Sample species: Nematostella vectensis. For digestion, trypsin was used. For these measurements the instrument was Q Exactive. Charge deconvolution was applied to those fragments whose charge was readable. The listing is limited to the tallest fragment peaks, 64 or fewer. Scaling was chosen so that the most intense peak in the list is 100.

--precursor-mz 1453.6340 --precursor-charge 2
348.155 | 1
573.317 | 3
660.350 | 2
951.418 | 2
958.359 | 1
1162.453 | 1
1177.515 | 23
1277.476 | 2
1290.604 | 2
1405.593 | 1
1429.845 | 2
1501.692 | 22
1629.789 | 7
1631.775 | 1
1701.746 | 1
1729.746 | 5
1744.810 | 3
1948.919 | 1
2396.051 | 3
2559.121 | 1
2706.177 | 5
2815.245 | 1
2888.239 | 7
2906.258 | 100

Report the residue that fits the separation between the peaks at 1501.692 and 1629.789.
Between the peaks lies a gap of 128.097, matching lysine (K), for which the residue mass is 128.095.

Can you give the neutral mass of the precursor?
2905.253 Da, from (m/z − 1.00728) × 2.

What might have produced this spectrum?
AEFYGC[Carbamidomethyl]TEGFDKPNIPEC[Carbamidomethyl]MSPMGLR
Posterior probability: 0.99
Other contenders: none found

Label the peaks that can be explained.
b(3) 348.155, y(5) 573.317, y(6) 660.350, y(8) 951.418, b(8) 958.359, b(10) 1162.453, y(10) 1177.515, b(11) 1277.476, y(11) 1290.604, y(13) 1501.692, y(14) 1629.789, a(15) 1701.746, b(15) 1729.746, y(15) 1744.810, y(17) 1948.919, y(21) 2396.051, y(22) 2559.121, y(23) 2706.177, precursor 2906.258

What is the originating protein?
Uncharacterized protein (NEMVEDRAFT_v1g247592, A7SV43), residues 474 to 498 (shared; other genes: 1).

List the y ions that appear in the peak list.
y5, y6, y8, y10, y11, y13, y14, y15, y17, y21, y22 and y23.